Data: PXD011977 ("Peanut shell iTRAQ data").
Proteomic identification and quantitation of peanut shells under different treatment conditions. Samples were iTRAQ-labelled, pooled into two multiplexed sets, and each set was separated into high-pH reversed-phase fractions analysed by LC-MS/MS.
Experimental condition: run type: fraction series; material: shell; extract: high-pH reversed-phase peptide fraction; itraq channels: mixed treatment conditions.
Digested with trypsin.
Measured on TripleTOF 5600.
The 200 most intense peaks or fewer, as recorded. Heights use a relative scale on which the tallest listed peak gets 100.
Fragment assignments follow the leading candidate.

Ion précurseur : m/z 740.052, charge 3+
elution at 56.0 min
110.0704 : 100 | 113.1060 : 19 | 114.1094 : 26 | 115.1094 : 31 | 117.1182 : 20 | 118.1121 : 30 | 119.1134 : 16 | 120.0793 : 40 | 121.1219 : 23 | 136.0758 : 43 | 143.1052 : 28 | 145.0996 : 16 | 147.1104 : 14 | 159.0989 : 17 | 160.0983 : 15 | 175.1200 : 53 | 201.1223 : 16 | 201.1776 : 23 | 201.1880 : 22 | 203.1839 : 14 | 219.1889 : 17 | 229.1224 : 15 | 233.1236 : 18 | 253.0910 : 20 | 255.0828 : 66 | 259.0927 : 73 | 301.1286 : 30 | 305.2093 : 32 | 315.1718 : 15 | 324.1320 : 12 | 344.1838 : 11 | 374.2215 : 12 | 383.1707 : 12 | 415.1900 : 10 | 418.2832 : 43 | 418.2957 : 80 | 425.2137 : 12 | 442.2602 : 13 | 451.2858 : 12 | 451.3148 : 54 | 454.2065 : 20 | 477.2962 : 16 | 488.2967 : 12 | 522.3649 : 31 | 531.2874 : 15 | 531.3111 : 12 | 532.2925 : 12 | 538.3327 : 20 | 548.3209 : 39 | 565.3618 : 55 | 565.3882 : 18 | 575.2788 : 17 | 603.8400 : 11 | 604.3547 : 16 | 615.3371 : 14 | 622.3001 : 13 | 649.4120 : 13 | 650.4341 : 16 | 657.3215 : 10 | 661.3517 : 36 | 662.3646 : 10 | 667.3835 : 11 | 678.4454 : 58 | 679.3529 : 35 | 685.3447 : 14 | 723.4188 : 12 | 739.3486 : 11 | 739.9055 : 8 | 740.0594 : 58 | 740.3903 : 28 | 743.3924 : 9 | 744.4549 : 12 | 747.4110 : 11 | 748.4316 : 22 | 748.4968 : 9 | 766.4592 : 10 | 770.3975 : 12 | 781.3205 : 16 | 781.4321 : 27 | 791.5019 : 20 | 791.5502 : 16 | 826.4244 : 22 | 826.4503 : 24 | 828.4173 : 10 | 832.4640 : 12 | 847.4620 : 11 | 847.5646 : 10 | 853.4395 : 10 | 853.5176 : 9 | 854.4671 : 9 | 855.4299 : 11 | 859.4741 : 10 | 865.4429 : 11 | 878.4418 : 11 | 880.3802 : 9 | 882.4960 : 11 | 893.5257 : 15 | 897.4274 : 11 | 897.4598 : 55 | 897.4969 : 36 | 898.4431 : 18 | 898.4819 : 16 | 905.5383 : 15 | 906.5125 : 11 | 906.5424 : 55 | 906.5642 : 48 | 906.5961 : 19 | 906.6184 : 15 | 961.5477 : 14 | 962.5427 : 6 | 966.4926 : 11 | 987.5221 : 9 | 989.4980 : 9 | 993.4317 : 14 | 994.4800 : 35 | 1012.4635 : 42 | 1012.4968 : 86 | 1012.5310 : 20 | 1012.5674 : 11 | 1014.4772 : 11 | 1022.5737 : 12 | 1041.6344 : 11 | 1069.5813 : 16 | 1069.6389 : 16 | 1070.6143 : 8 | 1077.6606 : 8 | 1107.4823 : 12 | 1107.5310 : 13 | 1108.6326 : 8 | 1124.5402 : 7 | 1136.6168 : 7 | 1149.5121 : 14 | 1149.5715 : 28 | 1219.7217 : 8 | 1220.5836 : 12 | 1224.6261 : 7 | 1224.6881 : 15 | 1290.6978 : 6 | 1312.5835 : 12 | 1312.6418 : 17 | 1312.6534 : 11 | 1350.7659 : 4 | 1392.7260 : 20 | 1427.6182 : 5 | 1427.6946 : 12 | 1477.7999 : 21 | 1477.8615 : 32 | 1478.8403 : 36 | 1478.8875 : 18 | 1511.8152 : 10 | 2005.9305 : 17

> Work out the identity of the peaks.
175.12 [y1 +R], 548.32 [y4 +PYL], 679.35 [y5 +M], 826.42 [y6 +F], 897.46 [y7 +A], 1012.50 [y8 +D], 1149.57 [y9 +H], 575.28 [y9 2+], 1427.62 [y11 +DY], 418.30 [b1 +[iTRAQ8plex]-L], 565.36 [b2 +F], 678.45 [b3 +I], 906.56 [b5 +LD], 1069.64 [b6 +Y], 603.84 [b7 2+ +H], 661.35 [b8 2+ +D], 1392.73 [b9 +A], 770.40 [b10 2+ +F], 531.29 [y4-NH3], 994.48 [y8-H2O], 740.06 [parent 3+], 324.13 [int HDA], 110.07 [Imm-H], 136.08 [Imm-Y], 305.21 [whole tag], 113.11 [tag reporter], 114.11 [tag reporter], 115.11 [tag reporter], 117.12 [tag reporter], 118.11 [tag reporter], 119.11 [tag reporter], 121.12 [tag reporter], 740.39 [parent 3+ M+1]

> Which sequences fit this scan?
1. [iTRAQ8plex]-LFILDYHDAFMPYLR (99%)

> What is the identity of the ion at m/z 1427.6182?
The peak at m/z 1427.6182 comes from y11, that is, the last 11 residues (DYHDAFMPYLR), charge 1+.

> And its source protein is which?
Lipoxygenase (Ahy_A09g045487, A0A445BMH5), residues 433 to 447; the same sequence is also encoded elsewhere (other genes: 4).

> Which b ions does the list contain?
b1, b2, b3, b5, b6, b7, b8, b9 and b10.

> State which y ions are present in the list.
y1, y4, y5, y6, y7, y8, y9 and y11.